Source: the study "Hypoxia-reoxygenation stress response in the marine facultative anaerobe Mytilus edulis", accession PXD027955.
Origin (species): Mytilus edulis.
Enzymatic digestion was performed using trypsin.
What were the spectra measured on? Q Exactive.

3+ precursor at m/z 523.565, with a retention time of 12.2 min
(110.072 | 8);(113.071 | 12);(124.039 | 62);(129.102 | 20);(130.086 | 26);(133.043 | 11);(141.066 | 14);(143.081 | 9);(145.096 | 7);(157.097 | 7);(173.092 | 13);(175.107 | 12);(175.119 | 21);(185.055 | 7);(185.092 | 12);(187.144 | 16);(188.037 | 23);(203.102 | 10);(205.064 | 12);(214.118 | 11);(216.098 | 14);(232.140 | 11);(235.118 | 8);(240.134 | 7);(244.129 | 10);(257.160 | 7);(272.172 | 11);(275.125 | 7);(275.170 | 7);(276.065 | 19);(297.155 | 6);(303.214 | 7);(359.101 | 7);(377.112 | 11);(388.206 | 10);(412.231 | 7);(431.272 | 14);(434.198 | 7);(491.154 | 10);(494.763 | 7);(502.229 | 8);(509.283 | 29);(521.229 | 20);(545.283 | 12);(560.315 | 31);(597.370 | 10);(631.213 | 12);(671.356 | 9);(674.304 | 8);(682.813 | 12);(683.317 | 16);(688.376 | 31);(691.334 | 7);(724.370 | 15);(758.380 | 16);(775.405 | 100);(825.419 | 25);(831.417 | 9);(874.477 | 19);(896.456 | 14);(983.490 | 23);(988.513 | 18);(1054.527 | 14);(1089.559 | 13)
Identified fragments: y1+ +R at 175.119, y2+ +K at 303.214, y3+ +Q at 431.272, y4+ +E at 560.315, y5+ +Q at 688.376, y6+ +S at 775.405, y6++ at 388.206, y7+ +V at 874.477, y8+ +N at 988.513, y8++ at 494.763, y9+ +T at 1089.559, y9++ at 545.283, y11++ +C[+57.0215]D at 682.813, b2+ +GM[+15.9949] at 205.064, y6-NH3+ at 758.380, y11-NH3++ at 674.304, b2-CH4SO+ at 141.066, b6-CH4SO+ at 631.213, precursor-CH4SO+++ at 502.229, internal-C[+57.0215]DT-H2O at 359.101, internal-C[+57.0215]DT at 377.112, internal-C[+57.0215]DTN at 491.154, imm(C(cam)) at 133.043, y11++ 13C at 683.317
Best match: GM[+15.9949]C[+57.0215]DTNVSQEQKR
Match probability: 99%
Modifications: oxidation on M2 and carbamidomethylation on C3
Theoretical neutral mass: 1567.6719 Da
Intensity explained: 43%
Bonds covered: 10 of 12
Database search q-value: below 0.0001
Organism: Mytilus edulis